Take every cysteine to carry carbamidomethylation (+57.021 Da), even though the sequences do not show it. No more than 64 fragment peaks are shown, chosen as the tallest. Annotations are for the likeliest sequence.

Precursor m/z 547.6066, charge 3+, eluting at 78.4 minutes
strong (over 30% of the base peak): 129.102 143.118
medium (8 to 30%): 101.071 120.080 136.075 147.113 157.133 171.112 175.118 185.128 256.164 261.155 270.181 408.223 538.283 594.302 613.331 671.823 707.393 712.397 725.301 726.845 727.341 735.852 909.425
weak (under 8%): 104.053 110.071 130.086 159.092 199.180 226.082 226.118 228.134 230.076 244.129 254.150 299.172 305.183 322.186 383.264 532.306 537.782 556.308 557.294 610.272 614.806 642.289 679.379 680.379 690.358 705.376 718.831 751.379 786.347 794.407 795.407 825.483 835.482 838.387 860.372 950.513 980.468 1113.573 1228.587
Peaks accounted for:
147.113: y1+
261.155: y2+
408.223: y3+
594.302: y4+
707.393: y5+
835.482: y6+
950.513: y7+
1113.573: y8+
557.294: y8++
1228.587: y9+
614.806: y9++
671.823: y10++
735.852: y11++
171.112: b2+
299.172: b3+
129.102: y1-H2O+
130.086: y1-NH3+
244.129: y2-NH3+
690.358: y5-NH3+
726.845: y11-H2O++
727.341: y11-NH3++
143.118: a2+
228.134: VQ internal
230.076: ND internal
101.071: immonium Q
120.080: immonium F
136.075: immonium Y
159.092: immonium W
Best candidate: AVQNDYDKLWFNK
Conf.: 99%
Precursor mass error: -0.9 ppm | Intensity explained: 62% | Cleavages seen: 11 of 12 | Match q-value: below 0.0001 | Neutral mass: 1639.798 Da | Order not fixed by the main ion series: A1-V2
Probably co-isolated: GVLLVGPPGTGK/2 at m/z 547.83, with b3+ 270.181, y3+ 305.183, b4+ 383.264, y6+ 556.308, y7+ 613.331, y8+ 712.397, y9+ 825.483

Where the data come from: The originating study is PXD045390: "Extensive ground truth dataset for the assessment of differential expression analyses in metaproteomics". Protein cleavage by trypsin. For these measurements the instrument was Orbitrap Exploris 480 and fragmentation was done by HCD.